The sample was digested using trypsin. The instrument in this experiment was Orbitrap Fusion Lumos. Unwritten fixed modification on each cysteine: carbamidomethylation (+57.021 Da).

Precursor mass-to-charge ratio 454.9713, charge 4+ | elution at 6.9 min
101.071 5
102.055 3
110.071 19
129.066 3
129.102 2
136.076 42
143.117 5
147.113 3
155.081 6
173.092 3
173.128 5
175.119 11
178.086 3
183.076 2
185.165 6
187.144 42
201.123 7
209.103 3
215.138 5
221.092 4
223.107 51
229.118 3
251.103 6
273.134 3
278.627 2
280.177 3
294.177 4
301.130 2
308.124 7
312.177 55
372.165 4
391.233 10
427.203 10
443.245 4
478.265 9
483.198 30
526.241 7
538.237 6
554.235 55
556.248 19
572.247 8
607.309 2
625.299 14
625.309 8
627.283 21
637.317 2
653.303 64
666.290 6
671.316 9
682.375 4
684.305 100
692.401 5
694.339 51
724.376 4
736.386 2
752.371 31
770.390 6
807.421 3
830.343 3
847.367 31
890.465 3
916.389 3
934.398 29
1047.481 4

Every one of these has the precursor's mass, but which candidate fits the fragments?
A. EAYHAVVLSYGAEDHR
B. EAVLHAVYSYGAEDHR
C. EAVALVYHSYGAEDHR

A, which is EAYHAVVLSYGAEDHR. For the b and y ions, the match counts are 13 for A, 9 for B and 9 for C.

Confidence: firm, 99%
Assigned peaks: 101.07 GA-CO internal | 102.06 a1 | 110.07 H immonium | 129.07 GA internal | 136.08 Y immonium | 173.09 a2 | 173.13 LS-CO internal | 175.12 y1 | 183.08 b2-H2O | 201.12 LS internal | 209.10 HA internal | 221.09 YG internal | 223.11 SY-CO internal | 251.10 SY internal | 273.13 YH-CO internal | 278.63 y4++ | 301.13 YH internal | 308.12 SYG internal | 312.18 y2 | 372.17 AYH internal | 427.20 y3 | 483.20 b4-H2O | 538.24 y4-H2O | 554.24 b5-H2O | 556.25 y4 | 572.25 b5 | 627.28 y5 | 653.30 b6-H2O | 666.29 y6-H2O | 671.32 b6 | 684.31 y6 | 752.37 b7-H2O | 770.39 b7 | 830.34 y7-NH3 | 847.37 y7 | 916.39 y8-H2O | 934.40 y8 | 1047.48 y9